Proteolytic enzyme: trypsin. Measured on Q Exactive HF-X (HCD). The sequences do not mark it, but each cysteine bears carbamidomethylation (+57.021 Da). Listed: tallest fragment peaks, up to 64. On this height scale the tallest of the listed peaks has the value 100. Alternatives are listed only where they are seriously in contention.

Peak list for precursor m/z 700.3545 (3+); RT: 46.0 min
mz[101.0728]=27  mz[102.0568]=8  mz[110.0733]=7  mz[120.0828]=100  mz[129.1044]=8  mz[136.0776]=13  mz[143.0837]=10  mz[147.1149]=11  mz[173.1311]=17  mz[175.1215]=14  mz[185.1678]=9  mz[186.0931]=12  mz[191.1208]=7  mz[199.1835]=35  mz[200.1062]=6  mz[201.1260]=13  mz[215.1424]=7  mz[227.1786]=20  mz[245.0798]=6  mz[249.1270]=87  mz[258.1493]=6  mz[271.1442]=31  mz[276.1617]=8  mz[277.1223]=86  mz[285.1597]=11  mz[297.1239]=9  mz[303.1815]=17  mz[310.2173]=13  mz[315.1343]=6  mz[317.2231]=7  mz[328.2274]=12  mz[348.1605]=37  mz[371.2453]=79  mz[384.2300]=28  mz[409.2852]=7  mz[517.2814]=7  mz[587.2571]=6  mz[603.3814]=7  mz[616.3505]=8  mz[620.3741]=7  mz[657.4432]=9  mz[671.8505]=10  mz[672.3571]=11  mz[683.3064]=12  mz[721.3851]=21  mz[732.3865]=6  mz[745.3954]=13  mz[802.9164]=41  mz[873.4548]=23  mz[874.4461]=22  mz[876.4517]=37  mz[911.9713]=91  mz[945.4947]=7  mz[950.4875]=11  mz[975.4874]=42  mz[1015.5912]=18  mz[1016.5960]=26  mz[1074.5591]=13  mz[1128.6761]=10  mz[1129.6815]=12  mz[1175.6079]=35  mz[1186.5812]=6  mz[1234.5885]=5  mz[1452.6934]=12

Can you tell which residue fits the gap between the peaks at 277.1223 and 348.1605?
The gap is 71.0382, which matches alanine (A), residue mass 71.0371.

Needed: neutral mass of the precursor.
Neutral mass: 2098.042 Da; formula: (m/z − 1.00728) × 3.

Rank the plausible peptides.
FEAFYVRPTN[+0.9840]GQTTDPVR (high, 90%)

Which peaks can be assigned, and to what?
  175.1215 y1
  371.2453 y3
  873.4548 y8
  1186.5812 y11
  671.8505 y12(2+)
  721.3851 y13(2+)
  802.9164 y14(2+)
  876.4517 y15(2+)
  911.9713 y16(2+)
  277.1223 b2
  348.1605 b3
  285.1597 y5-H2O(2+)
  249.1270 a2
  101.0728 imm Q
  102.0568 imm E
  120.0828 imm F
  136.0776 imm Y
  672.3571 y12(2+) iso1

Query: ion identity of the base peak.
At m/z 120.0828 the ion is imm F, which denotes the immonium ion of phenylalanine.

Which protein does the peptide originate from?
3-keto-disaccharide hydrolase domain-containing protein (BTBSAS_20183, A0A2X0QJF1, Brochothrix thermosphacta), residues 88 to 105 (other genes whose proteins hold it: 1).

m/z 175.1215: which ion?
The peak at m/z 175.1215 is the ion y1, which here means the last residue (R), charge 1+.